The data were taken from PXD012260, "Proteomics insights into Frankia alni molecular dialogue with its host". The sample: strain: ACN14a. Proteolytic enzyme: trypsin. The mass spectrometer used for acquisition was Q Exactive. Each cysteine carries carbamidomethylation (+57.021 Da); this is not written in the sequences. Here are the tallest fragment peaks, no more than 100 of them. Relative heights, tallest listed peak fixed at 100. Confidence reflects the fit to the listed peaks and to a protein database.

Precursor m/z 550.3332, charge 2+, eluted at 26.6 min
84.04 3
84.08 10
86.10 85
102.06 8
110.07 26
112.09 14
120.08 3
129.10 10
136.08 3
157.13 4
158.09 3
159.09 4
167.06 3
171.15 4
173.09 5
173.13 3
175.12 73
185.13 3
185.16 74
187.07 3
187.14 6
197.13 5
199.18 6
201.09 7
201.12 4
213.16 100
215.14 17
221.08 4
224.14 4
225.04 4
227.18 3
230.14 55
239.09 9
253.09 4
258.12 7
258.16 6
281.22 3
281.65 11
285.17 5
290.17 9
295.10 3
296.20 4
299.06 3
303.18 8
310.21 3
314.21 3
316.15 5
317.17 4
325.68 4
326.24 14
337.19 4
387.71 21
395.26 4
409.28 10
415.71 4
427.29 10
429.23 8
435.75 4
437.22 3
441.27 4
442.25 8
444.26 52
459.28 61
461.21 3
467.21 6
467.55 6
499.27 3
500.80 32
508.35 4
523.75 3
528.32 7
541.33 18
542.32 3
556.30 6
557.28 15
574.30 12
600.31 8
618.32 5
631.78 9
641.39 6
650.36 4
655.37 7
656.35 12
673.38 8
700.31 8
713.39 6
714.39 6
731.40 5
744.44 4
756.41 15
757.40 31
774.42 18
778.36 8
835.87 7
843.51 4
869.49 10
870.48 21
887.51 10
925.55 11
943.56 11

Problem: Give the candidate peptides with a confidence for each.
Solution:
- VLITVDGARR - 0.99

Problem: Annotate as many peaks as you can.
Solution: imm L/I (86.10), imm R-NH3 (112.09), y1-NH3 (158.09), int(TV-CO) (173.13), y1 (175.12), a2 (185.16), int(IT-CO) (187.14), int(IT-H2O) (197.13), int(LI-CO) (199.18), int(TV) (201.12), b2 (213.16), int(IT) (215.14), int(LI) (227.18), int(GAR) (285.17), int(ITV-H2O) (296.20), int(ITV) (314.21), int(TVD) (316.15), b3 (326.24), y6++ (337.19), y7++ (387.71), b4-H2O (409.28), b4 (427.29), int(ITVD) (429.23), y8-NH3++ (435.75), y4-H2O (441.27), y4-NH3 (442.25), y8++ (444.26), y4 (459.28), y9++ (500.80), b5-H2O (508.35), precursor-H2O++ (541.33), y5-H2O (556.30), y5-NH3 (557.28), y5 (574.30), b6 (641.39), y6-H2O (655.37), y6-NH3 (656.35), y6 (673.38), y7-H2O (756.41), y7-NH3 (757.40), y7 (774.42), y8-H2O (869.49), y8-NH3 (870.48), y8 (887.51), b9 (925.55)